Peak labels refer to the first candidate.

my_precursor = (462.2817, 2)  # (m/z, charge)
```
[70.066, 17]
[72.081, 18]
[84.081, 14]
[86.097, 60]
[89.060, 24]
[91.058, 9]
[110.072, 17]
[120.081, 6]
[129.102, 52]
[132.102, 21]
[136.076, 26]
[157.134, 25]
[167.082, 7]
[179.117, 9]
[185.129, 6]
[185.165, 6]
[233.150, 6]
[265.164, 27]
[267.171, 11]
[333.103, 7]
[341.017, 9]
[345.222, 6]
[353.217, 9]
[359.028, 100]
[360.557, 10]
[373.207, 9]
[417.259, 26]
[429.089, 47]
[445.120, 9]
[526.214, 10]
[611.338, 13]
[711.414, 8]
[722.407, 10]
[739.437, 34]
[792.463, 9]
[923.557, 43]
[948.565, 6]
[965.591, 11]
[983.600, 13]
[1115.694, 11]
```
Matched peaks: 132.102 y1 +L, 233.150 y2 +T, 611.338 y5 +YSK, 739.437 y6 +K, 185.129 b2 +AL, 792.463 b7, 722.407 y6-NH3, 157.134 a2, 923.557 parent, 84.081 imm K-NH3, 86.097 imm L/I, 136.076 imm Y
Match: ALKYSKTL (98%)
Mods: none; Formula: C43H74N10O12; Matched intensity: 35%; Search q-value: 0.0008; Protein match: AF4/FMR2 family member 4 (AFF4, Q9UHB7); Protein positions: 1021-1028

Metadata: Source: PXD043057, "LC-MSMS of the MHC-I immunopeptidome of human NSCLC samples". The sample comes from Homo sapiens. Experimental condition: material: lung tumor tissue; clinical group: non-small cell lung carcinoma; extract: MHC class I immunoprecipitation (W6/32), eluted peptides. Sample preparation did not include digestion with a protease. For these measurements the instrument was orbitrap.